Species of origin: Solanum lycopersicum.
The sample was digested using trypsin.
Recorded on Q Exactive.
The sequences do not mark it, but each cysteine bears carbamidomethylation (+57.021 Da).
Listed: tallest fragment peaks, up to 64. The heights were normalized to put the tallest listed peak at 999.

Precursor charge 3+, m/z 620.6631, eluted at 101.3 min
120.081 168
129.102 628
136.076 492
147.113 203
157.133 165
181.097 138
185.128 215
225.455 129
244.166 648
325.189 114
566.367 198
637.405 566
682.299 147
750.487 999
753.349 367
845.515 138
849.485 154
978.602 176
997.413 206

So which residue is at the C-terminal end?
K (lysine).

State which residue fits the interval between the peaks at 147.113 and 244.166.
Gap 97.053: proline (P), residue mass 97.053.

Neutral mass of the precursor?
1858.967 Da, which is the difference m/z − 1.00728 multiplied by 3.

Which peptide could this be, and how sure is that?
KPGGIIALLDEACMFPK (prob. 99%)

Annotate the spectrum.
147.113 -> y1 | 244.166 -> y2 | 753.349 -> y6 | 997.413 -> y8 | 566.367 -> b6 | 637.405 -> b7 | 750.487 -> b8 | 978.602 -> b10 | 129.102 -> y1-H2O | 157.133 -> IA-CO internal | 185.128 -> IA internal | 325.189 -> PGGI internal | 120.081 -> immonium F

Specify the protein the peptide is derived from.
Myosin XI (LOC101245463, A0A3Q7GPQ8), residues 498 to 514 (other genes whose proteins hold it: 3).

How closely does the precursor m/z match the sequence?
Compared with the calculated m/z (620.6634), the error amounts to -0.6 ppm.

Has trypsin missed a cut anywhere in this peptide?
No, none.

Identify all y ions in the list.
y1, y2, y6 and y8.